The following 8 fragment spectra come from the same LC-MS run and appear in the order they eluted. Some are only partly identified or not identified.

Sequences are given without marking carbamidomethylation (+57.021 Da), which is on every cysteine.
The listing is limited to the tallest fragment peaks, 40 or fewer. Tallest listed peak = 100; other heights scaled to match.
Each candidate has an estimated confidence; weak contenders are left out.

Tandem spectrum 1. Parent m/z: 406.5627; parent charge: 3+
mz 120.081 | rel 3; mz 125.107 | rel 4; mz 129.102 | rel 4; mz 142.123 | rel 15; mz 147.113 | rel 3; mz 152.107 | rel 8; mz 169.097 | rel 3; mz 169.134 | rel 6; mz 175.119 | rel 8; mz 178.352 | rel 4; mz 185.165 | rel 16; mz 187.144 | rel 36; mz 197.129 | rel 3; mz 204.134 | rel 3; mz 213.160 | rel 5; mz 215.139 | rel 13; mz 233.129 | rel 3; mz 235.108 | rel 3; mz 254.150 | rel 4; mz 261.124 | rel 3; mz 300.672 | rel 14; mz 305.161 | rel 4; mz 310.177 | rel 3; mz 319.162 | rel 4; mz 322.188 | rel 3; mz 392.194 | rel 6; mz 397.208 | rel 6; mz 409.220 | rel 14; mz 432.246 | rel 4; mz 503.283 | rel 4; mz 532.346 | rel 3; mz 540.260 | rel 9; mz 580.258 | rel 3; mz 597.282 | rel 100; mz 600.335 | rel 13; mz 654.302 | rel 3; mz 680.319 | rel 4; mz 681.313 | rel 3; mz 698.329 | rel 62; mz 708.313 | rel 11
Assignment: SEQDLLSGIKK
How sure: tentative
Close rivals: none
Ions assigned:
y1-H2O	129.102
y1	147.113
y5	532.346

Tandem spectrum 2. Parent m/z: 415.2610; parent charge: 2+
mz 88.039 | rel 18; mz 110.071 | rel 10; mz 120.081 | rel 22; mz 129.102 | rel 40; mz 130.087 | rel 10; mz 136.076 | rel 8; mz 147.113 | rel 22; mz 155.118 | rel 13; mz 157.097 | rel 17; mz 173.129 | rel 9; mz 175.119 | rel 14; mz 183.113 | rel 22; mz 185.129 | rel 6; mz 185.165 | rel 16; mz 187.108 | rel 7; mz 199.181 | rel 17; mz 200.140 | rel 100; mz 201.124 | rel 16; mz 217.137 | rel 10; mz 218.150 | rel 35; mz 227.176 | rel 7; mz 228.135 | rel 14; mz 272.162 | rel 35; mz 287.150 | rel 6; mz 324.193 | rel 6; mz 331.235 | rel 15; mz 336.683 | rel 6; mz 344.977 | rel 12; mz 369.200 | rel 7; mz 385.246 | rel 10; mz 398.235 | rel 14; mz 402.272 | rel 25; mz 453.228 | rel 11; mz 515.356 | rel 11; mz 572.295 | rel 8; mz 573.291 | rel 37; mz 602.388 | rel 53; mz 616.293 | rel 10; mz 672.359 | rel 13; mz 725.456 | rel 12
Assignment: NLSIAIAK
How sure: confident
Close rivals: none
Calculated mass: 828.5069 Da
Ions assigned:
y1-H2O	129.102
y1-NH3	130.087
y1	147.113
int IA	185.129
a2	200.140
y2-NH3	201.124
y2	218.150
b2	228.135
int SIA	272.162
y3	331.235
y4-NH3	385.246
y4	402.272
y5	515.356
y6	602.388

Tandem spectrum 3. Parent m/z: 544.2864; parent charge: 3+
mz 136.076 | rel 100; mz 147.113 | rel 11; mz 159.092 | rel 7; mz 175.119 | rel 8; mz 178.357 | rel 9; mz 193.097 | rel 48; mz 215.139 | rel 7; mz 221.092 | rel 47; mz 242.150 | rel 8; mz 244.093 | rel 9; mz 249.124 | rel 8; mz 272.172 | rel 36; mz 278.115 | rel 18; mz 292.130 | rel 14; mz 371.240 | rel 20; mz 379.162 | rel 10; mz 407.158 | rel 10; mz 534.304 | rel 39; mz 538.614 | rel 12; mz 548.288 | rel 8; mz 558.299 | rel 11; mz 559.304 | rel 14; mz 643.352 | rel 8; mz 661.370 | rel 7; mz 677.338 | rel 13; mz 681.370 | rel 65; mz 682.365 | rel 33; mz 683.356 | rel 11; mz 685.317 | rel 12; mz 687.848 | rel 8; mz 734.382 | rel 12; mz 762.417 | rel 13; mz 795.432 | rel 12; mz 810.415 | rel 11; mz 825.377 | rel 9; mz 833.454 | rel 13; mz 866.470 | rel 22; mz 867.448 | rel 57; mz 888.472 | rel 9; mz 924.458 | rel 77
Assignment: SKPENELATLNGVMK
How sure: fairly confident
Close rivals: none
Calculated mass: 1629.8396 Da
Ions assigned:
y1	147.113
prec-NH3^3+	538.614
y5	548.288
y6	661.370
b6	685.317
y7	762.417
y8	833.454
Probable second peptide in the scan: YGGEFYVPR (2+, m/z 544.26): y1 175.119, b2 221.092, y2 272.172, b3 278.115, y3 371.240, b4 407.158, y4 534.304, y5 681.370, y6 810.415, y8 924.458

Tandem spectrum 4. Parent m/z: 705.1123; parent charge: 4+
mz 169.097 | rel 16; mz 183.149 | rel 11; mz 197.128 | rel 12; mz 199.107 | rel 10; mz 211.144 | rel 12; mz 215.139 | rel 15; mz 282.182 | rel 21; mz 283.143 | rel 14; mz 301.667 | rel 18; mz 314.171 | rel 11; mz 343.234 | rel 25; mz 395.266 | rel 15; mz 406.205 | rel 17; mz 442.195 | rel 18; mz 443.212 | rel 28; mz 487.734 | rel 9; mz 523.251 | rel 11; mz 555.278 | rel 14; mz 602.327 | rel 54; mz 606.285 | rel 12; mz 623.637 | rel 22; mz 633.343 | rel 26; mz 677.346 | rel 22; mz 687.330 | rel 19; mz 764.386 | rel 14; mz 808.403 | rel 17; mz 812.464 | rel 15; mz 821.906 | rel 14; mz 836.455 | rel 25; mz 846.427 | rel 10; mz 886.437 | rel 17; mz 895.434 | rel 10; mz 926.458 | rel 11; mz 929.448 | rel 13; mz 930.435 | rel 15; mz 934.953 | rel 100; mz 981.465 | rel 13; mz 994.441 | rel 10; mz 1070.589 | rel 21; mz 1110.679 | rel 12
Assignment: APILPTENLPEDFDWRDHGAVTPVK
How sure: fairly confident
Close rivals: none
Calculated mass: 2816.4133 Da
Ions assigned:
b2	169.097
int PI-CO	183.149
int PV	197.128
int PT	199.107
int PI	211.144
b3	282.182
y3	343.234
b4	395.266
int PTEN	442.195
int PTENL	555.278
y16^3+	623.637
y11^2+	633.343
y13^2+	764.386
y21^3+	808.403
y14^2+	821.906
b8	836.455
y16^2+	934.953

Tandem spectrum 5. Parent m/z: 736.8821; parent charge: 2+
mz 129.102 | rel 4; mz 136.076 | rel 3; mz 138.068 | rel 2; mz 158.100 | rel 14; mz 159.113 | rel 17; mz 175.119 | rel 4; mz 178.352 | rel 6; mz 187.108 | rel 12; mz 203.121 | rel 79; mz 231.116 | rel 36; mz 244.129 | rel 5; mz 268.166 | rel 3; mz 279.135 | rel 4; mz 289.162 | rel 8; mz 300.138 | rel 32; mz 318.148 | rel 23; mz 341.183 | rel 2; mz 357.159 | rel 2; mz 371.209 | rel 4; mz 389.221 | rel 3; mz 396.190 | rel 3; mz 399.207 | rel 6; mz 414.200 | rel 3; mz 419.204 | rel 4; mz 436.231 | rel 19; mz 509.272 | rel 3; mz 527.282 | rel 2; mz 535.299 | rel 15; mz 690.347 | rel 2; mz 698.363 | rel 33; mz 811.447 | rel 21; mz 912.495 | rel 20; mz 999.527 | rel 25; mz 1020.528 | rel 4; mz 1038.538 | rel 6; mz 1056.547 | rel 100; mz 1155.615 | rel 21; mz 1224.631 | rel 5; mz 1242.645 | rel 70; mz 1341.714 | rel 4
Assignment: MVSVGSTLYVFGGR
How sure: confident
Close rivals: none
Calculated mass: 1471.7493 Da
Ions assigned:
Y immonium	136.076
int VS-CO	159.113
y1	175.119
int VS	187.108
a2	203.121
b2	231.116
int SVG	244.129
y3	289.162
b3-H2O	300.138
b3	318.148
b4-H2O	399.207
y4-NH3	419.204
y4	436.231
y5	535.299
y6	698.363
y7	811.447
y8	912.495
y9	999.527
y10-H2O	1038.538
y10	1056.547
y11	1155.615
y12-H2O	1224.631
y12	1242.645
y13	1341.714

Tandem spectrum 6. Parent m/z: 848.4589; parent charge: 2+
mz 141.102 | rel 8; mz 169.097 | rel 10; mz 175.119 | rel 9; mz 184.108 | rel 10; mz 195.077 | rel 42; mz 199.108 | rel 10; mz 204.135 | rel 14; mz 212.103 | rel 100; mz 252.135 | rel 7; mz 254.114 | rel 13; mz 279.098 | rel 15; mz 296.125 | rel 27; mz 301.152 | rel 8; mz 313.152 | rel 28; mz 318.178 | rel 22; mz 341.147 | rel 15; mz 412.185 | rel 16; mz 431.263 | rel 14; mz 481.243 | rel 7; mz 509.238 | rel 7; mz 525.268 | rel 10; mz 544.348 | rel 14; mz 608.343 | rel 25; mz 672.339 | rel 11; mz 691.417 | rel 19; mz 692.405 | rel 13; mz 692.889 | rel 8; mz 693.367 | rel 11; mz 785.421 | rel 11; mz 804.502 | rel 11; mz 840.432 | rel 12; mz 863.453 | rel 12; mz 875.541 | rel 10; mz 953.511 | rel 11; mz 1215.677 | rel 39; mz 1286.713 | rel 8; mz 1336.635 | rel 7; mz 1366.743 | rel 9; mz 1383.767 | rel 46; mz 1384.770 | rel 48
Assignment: NPTPAPNEALFLLNGK
How sure: confident
Close rivals: none
Calculated mass: 1694.8992 Da
Ions assigned:
int PA-CO	141.102
int PA	169.097
a2	184.108
b2-NH3	195.077
int PT	199.108
y2	204.135
b2	212.103
b3-NH3	296.125
y3-NH3	301.152
b3	313.152
y3	318.178
int PNE	341.147
int APNE	412.185
y4	431.263
b5	481.243
int PAPNE	509.238
int PNEAL	525.268
y5	544.348
y11^2+	608.343
int PNEALF	672.339
y6	691.417
y7	804.502
y8	875.541
y11	1215.677
y12	1286.713
y13-NH3	1366.743
y13	1383.767
y13 M+1	1384.770

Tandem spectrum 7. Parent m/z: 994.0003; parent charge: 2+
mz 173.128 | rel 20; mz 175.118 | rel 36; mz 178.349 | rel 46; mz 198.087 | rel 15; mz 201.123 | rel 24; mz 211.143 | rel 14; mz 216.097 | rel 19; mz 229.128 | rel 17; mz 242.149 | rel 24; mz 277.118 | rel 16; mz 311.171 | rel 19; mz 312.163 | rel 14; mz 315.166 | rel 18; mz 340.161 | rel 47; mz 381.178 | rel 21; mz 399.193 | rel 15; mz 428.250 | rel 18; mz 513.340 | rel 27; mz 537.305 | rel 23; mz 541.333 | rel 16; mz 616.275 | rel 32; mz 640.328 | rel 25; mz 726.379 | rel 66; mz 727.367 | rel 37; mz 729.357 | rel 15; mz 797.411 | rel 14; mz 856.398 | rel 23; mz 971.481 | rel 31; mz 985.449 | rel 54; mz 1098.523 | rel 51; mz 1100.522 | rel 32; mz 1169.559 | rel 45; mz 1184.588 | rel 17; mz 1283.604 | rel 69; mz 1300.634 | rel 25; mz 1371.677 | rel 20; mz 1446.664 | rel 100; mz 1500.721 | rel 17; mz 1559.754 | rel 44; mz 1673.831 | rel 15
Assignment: KADLLYNAIEESNGFFR
How sure: confident
Close rivals: none
Calculated mass: 1985.9847 Da
Ions assigned:
y1	175.118
b3	315.166
b4	428.250
a5	513.340
b5	541.333
y5	640.328
y7	856.398
y8	985.449
y9	1098.523
y10	1169.559
y11	1283.604
y12	1446.664
b14-H2O	1500.721
y13	1559.754

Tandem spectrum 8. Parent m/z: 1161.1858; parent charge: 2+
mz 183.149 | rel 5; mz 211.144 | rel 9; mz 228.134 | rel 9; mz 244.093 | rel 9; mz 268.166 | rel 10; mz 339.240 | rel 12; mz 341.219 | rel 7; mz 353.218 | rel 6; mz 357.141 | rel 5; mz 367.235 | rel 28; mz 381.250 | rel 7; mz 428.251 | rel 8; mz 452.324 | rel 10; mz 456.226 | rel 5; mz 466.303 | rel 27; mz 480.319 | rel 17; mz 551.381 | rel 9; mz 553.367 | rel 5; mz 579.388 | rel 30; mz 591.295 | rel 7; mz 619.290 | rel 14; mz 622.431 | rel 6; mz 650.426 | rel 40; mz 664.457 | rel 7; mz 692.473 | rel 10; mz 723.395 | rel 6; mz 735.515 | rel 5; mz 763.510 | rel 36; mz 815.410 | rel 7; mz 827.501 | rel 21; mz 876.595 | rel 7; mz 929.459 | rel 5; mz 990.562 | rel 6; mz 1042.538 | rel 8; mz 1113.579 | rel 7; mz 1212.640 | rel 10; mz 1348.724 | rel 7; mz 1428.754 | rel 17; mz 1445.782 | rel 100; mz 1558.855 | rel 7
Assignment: IPLGVVLAIPPFNYPVNLAVSK
How sure: fairly confident
Close rivals: none
Calculated mass: 2320.3559 Da
Ions assigned:
a2	183.149
b2	211.144
int NL	228.134
int PLG	268.166
int PLGV	367.235
b4	381.250
a5	452.324
int PPFN	456.226
int PLGVV	466.303
b5	480.319
b6	579.388
int PPFNY	619.290
b7	692.473
y13^2+	723.395
a8	735.515
b8	763.510
y8	827.501
b9	876.595
y9	990.562
y12	1348.724
y13-NH3	1428.754
y13	1445.782
y14	1558.855

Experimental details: The sample was obtained from Arabidopsis thaliana. Protease used: trypsin. Instrument used: Orbitrap Fusion Lumos. Fragmentation used: HCD.